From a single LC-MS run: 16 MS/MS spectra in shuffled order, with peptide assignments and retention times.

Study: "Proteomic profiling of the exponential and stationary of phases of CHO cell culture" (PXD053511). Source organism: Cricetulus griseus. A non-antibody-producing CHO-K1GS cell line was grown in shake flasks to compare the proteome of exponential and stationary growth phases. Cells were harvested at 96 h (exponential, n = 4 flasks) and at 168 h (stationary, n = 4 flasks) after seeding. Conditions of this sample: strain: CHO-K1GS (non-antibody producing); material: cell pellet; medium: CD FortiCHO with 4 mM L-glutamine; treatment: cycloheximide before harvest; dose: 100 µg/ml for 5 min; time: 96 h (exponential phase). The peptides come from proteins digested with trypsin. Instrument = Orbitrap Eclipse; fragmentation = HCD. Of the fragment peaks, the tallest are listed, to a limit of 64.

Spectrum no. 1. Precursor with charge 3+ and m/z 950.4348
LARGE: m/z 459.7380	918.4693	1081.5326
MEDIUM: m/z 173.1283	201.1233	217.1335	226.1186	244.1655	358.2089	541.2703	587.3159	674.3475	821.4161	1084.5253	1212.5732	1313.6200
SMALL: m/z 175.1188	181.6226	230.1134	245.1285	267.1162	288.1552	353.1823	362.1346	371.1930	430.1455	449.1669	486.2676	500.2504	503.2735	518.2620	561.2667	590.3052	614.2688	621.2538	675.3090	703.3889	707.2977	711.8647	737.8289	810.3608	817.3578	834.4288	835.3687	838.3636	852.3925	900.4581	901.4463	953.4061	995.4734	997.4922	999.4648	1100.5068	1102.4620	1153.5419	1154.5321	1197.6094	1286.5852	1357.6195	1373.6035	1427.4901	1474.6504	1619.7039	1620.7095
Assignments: 244.1655: y2, 358.2089: y3, 486.2676: y4, 587.3159: y5, 674.3475: y6, 821.4161: y7, 918.4693: y8, 459.7380: y8^2, 1081.5326: y9, 541.2703: y9^2, 1212.5732: y10, 1313.6200: y11, 201.1233: b2, 288.1552: b3, 852.3925: b8, 999.4648: b9, 1100.5068: b10, 1373.6035: b13, 900.4581: y8-H2O, 901.4463: y8-NH3, 371.1930: b4-H2O, 518.2620: b5-H2O, 835.3687: b8-NH3, 1153.5419: b11-H2O, 1619.7039: b15-H2O, 173.1283: a2, 217.1335: internal-PF-CO, 230.1134: internal-TQ, 245.1285: internal-PF, 561.2667: internal-PFSTQ, 675.3090: internal-PFSTQN, 1620.7095: b15-H2O iso1
Top candidate: SLSTFMNAFTASDYTMYPFSTQNPK, 99%
Retention time: 112.2 min

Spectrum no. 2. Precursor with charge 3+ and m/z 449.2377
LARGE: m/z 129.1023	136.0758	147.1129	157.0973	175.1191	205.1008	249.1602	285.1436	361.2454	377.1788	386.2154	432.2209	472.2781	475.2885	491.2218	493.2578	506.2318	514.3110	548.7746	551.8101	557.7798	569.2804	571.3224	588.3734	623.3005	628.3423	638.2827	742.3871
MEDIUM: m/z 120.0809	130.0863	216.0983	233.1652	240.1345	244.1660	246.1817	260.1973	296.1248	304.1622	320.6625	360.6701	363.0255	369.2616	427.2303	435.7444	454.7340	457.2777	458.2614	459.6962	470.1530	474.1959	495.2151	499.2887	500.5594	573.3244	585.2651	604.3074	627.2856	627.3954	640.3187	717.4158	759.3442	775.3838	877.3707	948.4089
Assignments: 147.1129: y1, 260.1973: y2, 361.2454: y3, 475.2885: y4, 588.3734: y5, 717.4158: y6, 551.8101: y9^2, 129.1023: y1-H2O, 130.0863: y1-NH3, 457.2777: y4-H2O, 458.2614: y4-NH3, 216.0983: a2
Top candidate: NEKEQELNTLK, 99%
Retention time: 21.7 min

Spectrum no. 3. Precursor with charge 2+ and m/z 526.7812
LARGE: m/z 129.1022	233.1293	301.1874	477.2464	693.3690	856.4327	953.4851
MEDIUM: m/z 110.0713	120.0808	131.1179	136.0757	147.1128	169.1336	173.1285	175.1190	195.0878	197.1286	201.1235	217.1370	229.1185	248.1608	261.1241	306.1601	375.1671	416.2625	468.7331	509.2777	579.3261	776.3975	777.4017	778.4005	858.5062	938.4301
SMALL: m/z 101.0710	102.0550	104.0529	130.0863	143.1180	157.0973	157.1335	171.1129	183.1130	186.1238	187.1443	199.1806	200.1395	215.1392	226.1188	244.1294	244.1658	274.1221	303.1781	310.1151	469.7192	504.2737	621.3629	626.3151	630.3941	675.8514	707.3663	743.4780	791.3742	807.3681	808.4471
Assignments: 175.1190: y1, 303.1781: y2, 416.2625: y3, 579.3261: y4, 693.3690: y5, 856.4327: y6, 953.4851: y7, 477.2464: y7^2, 197.1286: b2, 468.7331: y7-NH3^2, 169.1336: a2, 233.1293: internal-PY-CO, 261.1241: internal-PY, 375.1671: internal-PYN, 101.0710: Q immonium, 136.0757: Y immonium
Top candidate: VPYNYLQR, 99%
Retention time: 43.5 min

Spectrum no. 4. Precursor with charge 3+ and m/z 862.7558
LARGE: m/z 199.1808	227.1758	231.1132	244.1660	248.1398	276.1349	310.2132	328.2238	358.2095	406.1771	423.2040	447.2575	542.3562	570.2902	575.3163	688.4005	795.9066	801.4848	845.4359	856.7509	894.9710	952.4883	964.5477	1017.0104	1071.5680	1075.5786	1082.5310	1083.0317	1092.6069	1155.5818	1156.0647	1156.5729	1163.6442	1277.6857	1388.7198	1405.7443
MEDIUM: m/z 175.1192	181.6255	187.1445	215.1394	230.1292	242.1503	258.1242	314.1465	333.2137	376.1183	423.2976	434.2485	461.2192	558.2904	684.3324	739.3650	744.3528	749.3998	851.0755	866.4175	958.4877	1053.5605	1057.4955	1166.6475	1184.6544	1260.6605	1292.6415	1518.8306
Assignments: 244.1660: y2, 358.2095: y3, 570.2902: y5, 684.3324: y6, 1155.5818: y10, 1292.6415: y11, 739.3650: y13^2, 795.9066: y14^2, 845.4359: y15^2, 894.9710: y16^2, 952.4883: y17^2, 1017.0104: y18^2, 1082.5310: y19^2, 1156.0647: y20^2, 276.1349: b2, 423.2040: b3, 258.1242: b2-H2O, 406.1771: b3-NH3, 248.1398: a2, 856.7509: prec-H2O^3, 376.1183: internal-MED, 1083.0317: y19^2 iso1, 1156.5729: y20^2 iso1
Top candidate: QFFMEDVVLANHPNLFNPDNPK, 99%
Retention time: 94.6 min

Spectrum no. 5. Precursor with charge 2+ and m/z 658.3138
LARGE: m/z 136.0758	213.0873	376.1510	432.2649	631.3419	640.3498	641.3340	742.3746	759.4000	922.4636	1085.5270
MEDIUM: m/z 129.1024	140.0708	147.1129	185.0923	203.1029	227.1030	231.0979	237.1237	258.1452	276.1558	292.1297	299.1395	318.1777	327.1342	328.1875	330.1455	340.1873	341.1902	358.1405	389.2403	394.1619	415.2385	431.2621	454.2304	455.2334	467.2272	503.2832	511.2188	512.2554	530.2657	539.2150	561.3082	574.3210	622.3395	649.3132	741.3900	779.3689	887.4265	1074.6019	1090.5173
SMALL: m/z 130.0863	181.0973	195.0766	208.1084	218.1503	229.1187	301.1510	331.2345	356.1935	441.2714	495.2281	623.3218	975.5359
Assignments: 147.1129: y1, 276.1558: y2, 389.2403: y3, 503.2832: y4, 574.3210: y5, 631.3419: y6, 759.4000: y7, 922.4636: y8, 1085.5270: y9, 231.0979: b2, 394.1619: b3, 129.1024: y1-H2O, 130.0863: y1-NH3, 258.1452: y2-H2O, 741.3900: y7-H2O, 742.3746: y7-NH3, 213.0873: b2-H2O, 376.1510: b3-H2O, 539.2150: b4-H2O, 203.1029: a2, 649.3132: prec-H2O^2, 292.1297: internal-YQ, 299.1395: internal-YY-CO, 327.1342: internal-YY, 356.1935: internal-GANL, 136.0758: Y immonium
Top candidate: ETYYQGANLEK, 99%
Retention time: 36.8 min

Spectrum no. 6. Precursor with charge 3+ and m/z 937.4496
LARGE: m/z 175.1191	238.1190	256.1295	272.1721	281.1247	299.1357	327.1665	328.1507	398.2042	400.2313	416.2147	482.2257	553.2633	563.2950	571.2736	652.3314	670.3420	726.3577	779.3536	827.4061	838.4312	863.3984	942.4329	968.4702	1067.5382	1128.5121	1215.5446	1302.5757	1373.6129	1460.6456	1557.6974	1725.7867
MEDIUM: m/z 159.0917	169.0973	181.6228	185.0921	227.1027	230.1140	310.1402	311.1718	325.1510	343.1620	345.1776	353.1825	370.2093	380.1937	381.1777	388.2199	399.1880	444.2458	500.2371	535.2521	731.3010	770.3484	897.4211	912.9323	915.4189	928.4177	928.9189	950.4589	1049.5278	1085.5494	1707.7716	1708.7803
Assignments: 175.1191: y1, 272.1721: y2, 400.2313: y3, 563.2950: y4, 726.3577: y5, 827.4061: y6, 942.4329: y7, 1128.5121: y8, 1215.5446: y9, 1302.5757: y10, 1373.6129: y11, 1460.6456: y12, 1557.6974: y13, 779.3536: y13^2, 1725.7867: y15, 863.3984: y15^2, 912.9323: y16^2, 230.1140: b3, 416.2147: b5, 1085.5494: b12, 770.3484: y13-H2O^2, 1707.7716: y15-H2O, 299.1357: b4-H2O, 398.2042: b5-H2O, 968.4702: b11-H2O, 1067.5382: b12-H2O, 388.2199: a5, 169.0973: internal-PA, 185.0921: internal-PS, 227.1027: internal-PE, 238.1190: internal-APS-H2O, 256.1295: internal-APS, 310.1402: internal-PET-H2O, 327.1665: internal-APSA, 328.1507: internal-PET, 343.1620: internal-PSAS, 345.1776: internal-ASSV, 353.1825: internal-PAPS, 399.1880: internal-PETA, 500.2371: internal-PETAT, 571.2736: internal-PETATA, 159.0917: W immonium, 1708.7803: y15-H2O iso1
Top candidate: AASSVPETATAVPAPSASSWDTYYQPR, 99%
Retention time: 77.7 min

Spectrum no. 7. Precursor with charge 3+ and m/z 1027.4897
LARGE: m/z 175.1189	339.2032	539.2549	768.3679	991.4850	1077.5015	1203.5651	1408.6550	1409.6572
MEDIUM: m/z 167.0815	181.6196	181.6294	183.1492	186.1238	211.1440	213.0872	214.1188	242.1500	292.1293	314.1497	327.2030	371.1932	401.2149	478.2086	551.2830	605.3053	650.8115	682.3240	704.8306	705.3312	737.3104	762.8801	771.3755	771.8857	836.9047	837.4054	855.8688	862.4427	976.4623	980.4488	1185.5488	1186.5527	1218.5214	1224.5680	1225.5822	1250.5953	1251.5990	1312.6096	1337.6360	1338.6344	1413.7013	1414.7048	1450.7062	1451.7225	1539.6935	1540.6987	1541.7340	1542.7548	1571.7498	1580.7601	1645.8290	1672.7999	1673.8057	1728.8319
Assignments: 175.1189: y1, 401.2149: y3, 768.3679: y6, 980.4488: y8, 1077.5015: y9, 539.2549: y9^2, 1224.5680: y10, 1408.6550: y12, 704.8306: y12^2, 1539.6935: y13, 605.3053: b5, 862.4427: b8, 991.4850: b9, 1203.5651: b11, 650.8115: b12^2, 1413.7013: b13, 1672.7999: b15, 836.9047: b15^2, 1185.5488: b11-H2O, 183.1492: internal-PL-CO, 211.1440: internal-PL, 213.0872: internal-PD, 242.1500: internal-LQ, 339.2032: internal-PLQ, 551.2830: internal-PDPLQ, 682.3240: internal-PDPLQM, 705.3312: y12^2 iso1, 837.4054: b15^2 iso1, 1186.5527: b11-H2O iso1, 1409.6572: y12 iso1, 1414.7048: b13 iso1, 1540.6987: y13 iso1, 1673.8057: b15 iso1
Top candidate: RYLGDASVEPDPLQMPSFPPDYGFPER, 99%
Retention time: 96.5 min

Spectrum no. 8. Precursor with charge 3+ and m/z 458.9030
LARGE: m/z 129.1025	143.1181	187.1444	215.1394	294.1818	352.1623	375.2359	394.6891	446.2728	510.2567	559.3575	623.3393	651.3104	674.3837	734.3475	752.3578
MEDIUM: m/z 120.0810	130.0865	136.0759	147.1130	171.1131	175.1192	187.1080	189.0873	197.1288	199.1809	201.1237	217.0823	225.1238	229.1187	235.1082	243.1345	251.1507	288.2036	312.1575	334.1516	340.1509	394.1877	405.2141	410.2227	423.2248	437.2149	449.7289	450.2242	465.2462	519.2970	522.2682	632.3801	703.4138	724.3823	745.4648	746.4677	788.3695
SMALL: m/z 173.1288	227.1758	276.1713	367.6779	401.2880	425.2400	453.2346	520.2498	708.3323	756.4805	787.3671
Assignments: 147.1130: y1, 294.1818: y2, 423.2248: y3, 510.2567: y4, 623.3393: y5, 724.3823: y6, 352.1623: b3, 465.2462: b4, 522.2682: b5, 651.3104: b6, 752.3578: b7, 129.1025: y1-H2O, 130.0865: y1-NH3, 276.1713: y2-H2O, 405.2141: y3-H2O, 334.1516: b3-H2O, 734.3475: b7-H2O, 367.6779: b7-H2O^2, 187.1080: a2, 143.1181: internal-LG-CO, 171.1131: internal-LG, 173.1288: internal-LS-CO, 187.1444: internal-TL-CO, 189.0873: internal-SE-CO, 197.1288: internal-TL-H2O, 201.1237: internal-LS, 215.1394: internal-TL, 217.0823: internal-SE, 251.1507: internal-HL, 437.2149: internal-HLGE, 120.0810: F immonium
Top candidate: DVHLGETLSEFK, 99%
Retention time: 62.0 min

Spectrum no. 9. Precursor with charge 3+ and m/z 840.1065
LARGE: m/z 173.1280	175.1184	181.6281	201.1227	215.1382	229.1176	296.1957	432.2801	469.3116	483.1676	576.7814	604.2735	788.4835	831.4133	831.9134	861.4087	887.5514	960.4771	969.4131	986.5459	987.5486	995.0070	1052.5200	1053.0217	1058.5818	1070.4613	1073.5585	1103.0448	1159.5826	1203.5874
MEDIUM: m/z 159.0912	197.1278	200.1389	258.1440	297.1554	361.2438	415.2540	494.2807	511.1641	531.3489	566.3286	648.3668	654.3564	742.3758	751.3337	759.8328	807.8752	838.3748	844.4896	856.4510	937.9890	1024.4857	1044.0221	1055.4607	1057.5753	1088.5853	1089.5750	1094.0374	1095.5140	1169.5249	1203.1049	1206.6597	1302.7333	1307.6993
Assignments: 361.2438: y3, 432.2801: y4, 531.3489: y5, 788.4835: y8, 887.5514: y9, 1302.7333: y13, 856.4510: y17^2, 937.9890: y18^2, 995.0070: y19^2, 1052.5200: y20^2, 1103.0448: y21^2, 1159.5826: y22^2, 1203.1049: y23^2, 201.1227: b2, 415.2540: b4, 759.8328: b14^2, 1044.0221: b20^2, 1094.0374: y21-H2O^2, 296.1957: b3-H2O, 173.1280: a2, 258.1440: internal-VGT, 1053.0217: y20^2 iso1
Top candidate: LSITDNYGNHTGMNLVGTVVATIK, 99%
Retention time: 91.2 min

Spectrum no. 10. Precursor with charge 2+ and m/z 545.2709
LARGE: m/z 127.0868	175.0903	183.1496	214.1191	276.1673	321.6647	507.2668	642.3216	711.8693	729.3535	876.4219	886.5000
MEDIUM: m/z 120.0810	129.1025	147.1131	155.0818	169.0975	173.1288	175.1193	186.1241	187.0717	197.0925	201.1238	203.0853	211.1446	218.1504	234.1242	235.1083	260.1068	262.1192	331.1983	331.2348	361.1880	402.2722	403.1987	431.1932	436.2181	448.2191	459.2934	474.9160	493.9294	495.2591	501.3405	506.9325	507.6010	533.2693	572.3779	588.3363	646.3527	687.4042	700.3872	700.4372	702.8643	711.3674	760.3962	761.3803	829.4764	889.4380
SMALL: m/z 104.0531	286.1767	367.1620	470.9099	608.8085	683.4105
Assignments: 175.1193: y1, 276.1673: y2, 321.6647: y6^2, 729.3535: y7, 876.4219: y8, 214.1191: b2, 361.1880: b3, 448.2191: b4, 642.3216: b6, 197.0925: b2-NH3, 431.1932: b4-NH3, 186.1241: a2, 367.1620: internal-PPGD, 120.0810: F immonium
Top candidate: VNFSPPGDTR, 99%
Likely interfering peptide: AMGEQAVALAK (2+), giving 147.1131: y1, 203.0853: b2, 218.1504: y2, 260.1068: b3, 331.2348: y3, 402.2722: y4, 501.3405: y5, 572.3779: y6, 700.4372: y7, 829.4764: y8, 886.5000: y9
Retention time: 39.0 min

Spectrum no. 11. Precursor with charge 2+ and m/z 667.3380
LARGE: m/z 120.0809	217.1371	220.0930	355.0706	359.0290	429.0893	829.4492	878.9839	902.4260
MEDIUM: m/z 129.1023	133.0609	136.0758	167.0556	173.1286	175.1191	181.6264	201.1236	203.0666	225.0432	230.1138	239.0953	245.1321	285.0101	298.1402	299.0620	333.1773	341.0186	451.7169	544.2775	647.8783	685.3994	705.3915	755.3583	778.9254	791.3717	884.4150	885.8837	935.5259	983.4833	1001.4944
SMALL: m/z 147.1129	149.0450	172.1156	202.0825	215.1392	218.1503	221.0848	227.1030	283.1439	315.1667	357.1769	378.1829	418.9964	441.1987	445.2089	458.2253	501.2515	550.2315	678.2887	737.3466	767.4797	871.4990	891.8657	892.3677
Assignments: 133.0609: y1, 220.0930: y2, 333.1773: y3, 357.1769: b3, 458.2253: b4, 755.3583: b7, 902.4260: b8, 1001.4944: b9, 202.0825: y2-H2O, 203.0666: y2-NH3, 315.1667: y3-H2O, 441.1987: b4-NH3, 737.3466: b7-H2O, 884.4150: b8-H2O, 983.4833: b9-H2O, 230.1138: a2, 298.1402: internal-PEA, 445.2089: internal-PEAF, 544.2775: internal-PEAFV, 120.0809: F immonium
Top candidate: QEVTPEAFVLSN, 99%
Retention time: 86.1 min

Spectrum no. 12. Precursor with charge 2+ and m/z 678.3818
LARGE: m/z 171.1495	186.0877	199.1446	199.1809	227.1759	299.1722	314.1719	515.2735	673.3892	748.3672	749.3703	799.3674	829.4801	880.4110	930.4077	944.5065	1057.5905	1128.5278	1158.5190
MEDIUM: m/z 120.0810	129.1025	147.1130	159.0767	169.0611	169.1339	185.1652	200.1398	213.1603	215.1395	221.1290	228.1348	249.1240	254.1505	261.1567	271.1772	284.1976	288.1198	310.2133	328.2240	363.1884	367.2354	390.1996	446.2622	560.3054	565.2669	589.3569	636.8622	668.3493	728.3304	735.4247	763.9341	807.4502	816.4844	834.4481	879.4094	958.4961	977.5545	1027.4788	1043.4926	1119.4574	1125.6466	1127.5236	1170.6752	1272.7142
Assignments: 147.1130: y1, 446.2622: y4, 673.3892: y6, 829.4801: y8, 944.5065: y9, 1057.5905: y10, 1170.6752: y11, 186.0877: b2, 299.1722: b3, 129.1025: y1-H2O, 169.0611: b2-NH3, 271.1772: a3
Top candidate: ANILDGVNLGELK, 99%
Likely interfering peptide: VVDLMAYMASKE (2+), giving 199.1446: b2, 314.1719: b3, 363.1884: y3, 565.2669: y5, 728.3304: y6, 799.3674: y7, 930.4077: y8, 1043.4926: y9, 1158.5190: y10
Retention time: 82.6 min

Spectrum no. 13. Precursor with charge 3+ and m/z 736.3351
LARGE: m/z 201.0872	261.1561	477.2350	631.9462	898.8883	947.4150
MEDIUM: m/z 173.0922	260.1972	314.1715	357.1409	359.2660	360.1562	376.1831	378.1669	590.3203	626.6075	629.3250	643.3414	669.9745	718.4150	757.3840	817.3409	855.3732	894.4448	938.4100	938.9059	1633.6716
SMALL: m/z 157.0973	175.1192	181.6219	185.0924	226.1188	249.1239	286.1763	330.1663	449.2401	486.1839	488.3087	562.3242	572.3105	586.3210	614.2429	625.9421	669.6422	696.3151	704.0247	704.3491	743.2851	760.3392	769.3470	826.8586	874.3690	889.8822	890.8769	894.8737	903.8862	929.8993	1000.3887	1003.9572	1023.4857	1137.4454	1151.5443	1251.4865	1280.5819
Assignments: 261.1561: y2, 376.1831: y3, 586.3210: y5, 643.3414: y6, 757.3840: y7, 894.4448: y8, 1023.4857: y9, 1151.5443: y10, 1280.5819: y11, 769.3470: y13^2, 826.8586: y14^2, 855.3732: y15^2, 898.8883: y16^2, 947.4150: y17^2, 631.9462: y17^3, 1003.9572: y18^2, 669.6422: y18^3, 201.0872: b2, 314.1715: b3, 696.3151: y12-NH3^2, 760.3392: y13-H2O^2, 889.8822: y16-H2O^2, 938.4100: y17-H2O^2, 938.9059: y17-NH3^2, 173.0922: a2, 286.1763: a3, 157.0973: internal-PS-CO, 185.0924: internal-PS, 357.1409: internal-PSGD, 486.1839: internal-PSGDE, 614.2429: internal-PSGDEQ, 669.9745: y18^3 iso1
Top candidate: AEIPSGDEQEQEHNGPLDNK, 99%
Retention time: 34.2 min

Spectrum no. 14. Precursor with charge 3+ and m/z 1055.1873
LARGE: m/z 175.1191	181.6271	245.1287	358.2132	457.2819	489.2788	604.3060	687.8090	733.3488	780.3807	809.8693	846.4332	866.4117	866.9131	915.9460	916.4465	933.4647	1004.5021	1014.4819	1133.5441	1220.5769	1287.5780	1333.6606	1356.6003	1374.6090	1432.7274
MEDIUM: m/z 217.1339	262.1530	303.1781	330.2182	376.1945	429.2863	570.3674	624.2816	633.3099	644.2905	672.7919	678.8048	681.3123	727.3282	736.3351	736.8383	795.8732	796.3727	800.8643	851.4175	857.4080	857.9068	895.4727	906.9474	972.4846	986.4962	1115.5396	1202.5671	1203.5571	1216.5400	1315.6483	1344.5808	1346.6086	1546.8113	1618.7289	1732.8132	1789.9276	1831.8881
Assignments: 175.1191: y1, 262.1530: y2, 376.1945: y3, 489.2788: y4, 604.3060: y5, 733.3488: y6, 846.4332: y7, 933.4647: y8, 1004.5021: y9, 1133.5441: y10, 1220.5769: y11, 1333.6606: y12, 1432.7274: y13, 1789.9276: y16, 895.4727: y16^2, 681.3123: b6, 780.3807: b7, 851.4175: b8, 1014.4819: b9, 1216.5400: b11, 1287.5780: b12, 644.2905: b12^2, 1374.6090: b13, 687.8090: b13^2, 736.3351: b14^2, 1618.7289: b15, 809.8693: b15^2, 866.4117: b16^2, 915.9460: b17^2, 972.4846: b18^2, 916.4465: y8-NH3, 986.4962: y9-H2O, 1115.5396: y10-H2O, 1202.5671: y11-H2O, 1203.5571: y11-NH3, 1315.6483: y12-H2O, 1356.6003: b13-H2O, 678.8048: b13-H2O^2, 727.3282: b14-H2O^2, 800.8643: b15-H2O^2, 857.4080: b16-H2O^2, 906.9474: b17-H2O^2, 1346.6086: a13, 217.1339: internal-PF-CO, 245.1287: internal-PF, 358.2132: internal-PFL, 457.2819: internal-PFLV, 570.3674: internal-PFLVL, 736.8383: b14^2 iso1, 857.9068: b16-H2O^2 iso1, 866.9131: b16^2 iso1
Top candidate: FGPNHQVAYSDASPFLVLSEASLEDLNSR, 99%
Retention time: 103.6 min

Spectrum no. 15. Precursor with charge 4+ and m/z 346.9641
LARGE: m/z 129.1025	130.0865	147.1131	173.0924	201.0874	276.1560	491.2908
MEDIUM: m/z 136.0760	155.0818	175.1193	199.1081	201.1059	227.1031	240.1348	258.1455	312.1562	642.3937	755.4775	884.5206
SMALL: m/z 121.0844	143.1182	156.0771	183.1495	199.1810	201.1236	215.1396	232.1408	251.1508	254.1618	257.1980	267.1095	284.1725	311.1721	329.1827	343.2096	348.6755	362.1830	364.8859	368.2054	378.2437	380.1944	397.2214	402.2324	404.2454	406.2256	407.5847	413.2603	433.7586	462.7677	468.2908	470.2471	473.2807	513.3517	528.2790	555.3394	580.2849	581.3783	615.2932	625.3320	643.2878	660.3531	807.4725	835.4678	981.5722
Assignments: 147.1131: y1, 513.3517: y4, 642.3937: y5, 755.4775: y6, 378.2437: y6^2, 884.5206: y7, 981.5722: y8, 491.2908: y8^2, 555.3394: y9^2, 413.2603: y10^3, 129.1025: y1-H2O, 130.0865: y1-NH3, 433.7586: y7-H2O^2, 528.2790: internal-ELER, 625.3320: internal-PELER
Top candidate: FKKPELERPIK, 99%
Retention time: 24.7 min

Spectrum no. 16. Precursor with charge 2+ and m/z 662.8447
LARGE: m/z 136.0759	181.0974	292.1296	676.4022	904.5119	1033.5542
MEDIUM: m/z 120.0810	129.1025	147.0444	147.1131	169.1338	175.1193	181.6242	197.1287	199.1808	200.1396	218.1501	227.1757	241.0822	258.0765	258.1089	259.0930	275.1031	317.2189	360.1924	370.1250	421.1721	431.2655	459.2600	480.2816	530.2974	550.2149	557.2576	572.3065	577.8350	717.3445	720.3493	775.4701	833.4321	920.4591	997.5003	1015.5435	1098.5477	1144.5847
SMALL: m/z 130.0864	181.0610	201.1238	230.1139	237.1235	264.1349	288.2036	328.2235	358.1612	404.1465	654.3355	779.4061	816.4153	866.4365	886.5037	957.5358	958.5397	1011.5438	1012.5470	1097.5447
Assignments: 147.1131: y1, 218.1501: y2, 317.2189: y3, 480.2816: y4, 676.4022: y6, 775.4701: y7, 904.5119: y8, 1033.5542: y9, 292.1296: b2, 421.1721: b3, 550.2149: b4, 129.1025: y1-H2O, 130.0864: y1-NH3, 200.1396: y2-H2O, 201.1238: y2-NH3, 886.5037: y8-H2O, 1015.5435: y9-H2O, 1144.5847: y10-NH3, 572.3065: y10-H2O^2, 275.1031: b2-NH3, 404.1465: b3-NH3, 264.1349: a2, 654.3355: prec-NH3^2, 169.1338: internal-VP-CO, 197.1287: internal-VP, 230.1139: internal-QE-CO, 241.0822: internal-EE-H2O, 258.1089: internal-QE, 259.0930: internal-EE, 358.1612: internal-EEV, 360.1924: internal-PVY, 459.2600: internal-VPVY, 530.2974: internal-PVYVA, 136.0759: Y immonium
Top candidate: YQEEVPVYVAK, 99%
Likely interfering peptide: LITYLDQTTQK (2+), giving 227.1757: b2, 328.2235: b3, 720.3493: y6, 833.4321: y7, 1097.5447: y9
Retention time: 50.8 min